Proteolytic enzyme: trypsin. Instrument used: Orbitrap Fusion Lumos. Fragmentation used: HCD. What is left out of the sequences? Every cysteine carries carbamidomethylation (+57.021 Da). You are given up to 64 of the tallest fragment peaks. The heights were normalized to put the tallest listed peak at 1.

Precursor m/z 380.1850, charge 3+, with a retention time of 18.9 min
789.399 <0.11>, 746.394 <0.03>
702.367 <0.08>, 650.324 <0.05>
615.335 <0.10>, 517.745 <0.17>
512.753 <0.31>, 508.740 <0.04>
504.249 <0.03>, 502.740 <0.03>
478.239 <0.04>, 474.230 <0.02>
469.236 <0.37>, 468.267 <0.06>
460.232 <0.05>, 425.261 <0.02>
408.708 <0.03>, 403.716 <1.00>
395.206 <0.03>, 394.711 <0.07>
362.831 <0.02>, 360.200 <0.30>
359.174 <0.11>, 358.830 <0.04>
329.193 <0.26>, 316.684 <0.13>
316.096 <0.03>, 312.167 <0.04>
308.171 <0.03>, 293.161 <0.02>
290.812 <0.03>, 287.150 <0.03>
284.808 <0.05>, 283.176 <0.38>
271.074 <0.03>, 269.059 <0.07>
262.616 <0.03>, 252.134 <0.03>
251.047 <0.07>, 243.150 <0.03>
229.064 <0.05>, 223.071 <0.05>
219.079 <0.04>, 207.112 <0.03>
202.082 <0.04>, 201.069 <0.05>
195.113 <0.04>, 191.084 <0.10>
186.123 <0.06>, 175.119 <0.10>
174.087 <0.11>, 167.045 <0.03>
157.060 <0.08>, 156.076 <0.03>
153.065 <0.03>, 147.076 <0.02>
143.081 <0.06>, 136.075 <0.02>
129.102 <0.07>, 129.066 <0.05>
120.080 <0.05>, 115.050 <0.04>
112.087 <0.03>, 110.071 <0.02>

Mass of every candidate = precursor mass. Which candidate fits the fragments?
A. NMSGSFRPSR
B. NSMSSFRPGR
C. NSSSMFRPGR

B fits best.

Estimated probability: 99%
Peak assignments:
immonium R-NH3	112.09
immonium F	120.08
a2	174.09
y1	175.12
internal SM-CO	191.08
internal SM-H2O	201.07
b2	202.08
internal SM	219.08
y4++	243.15
y5-NH3++	308.17
y3-NH3	312.17
b3-NH3	316.10
y5++	316.68
y3	329.19
y6++	360.20
y7-H2O++	394.71
y7-NH3++	395.21
y7++	403.72
y8-H2O++	460.23
y4-NH3	468.27
y8++	469.24
internal SSFR	478.24
y9++	512.75
y5-NH3	615.34
y6-NH3	702.37
y7-NH3	789.40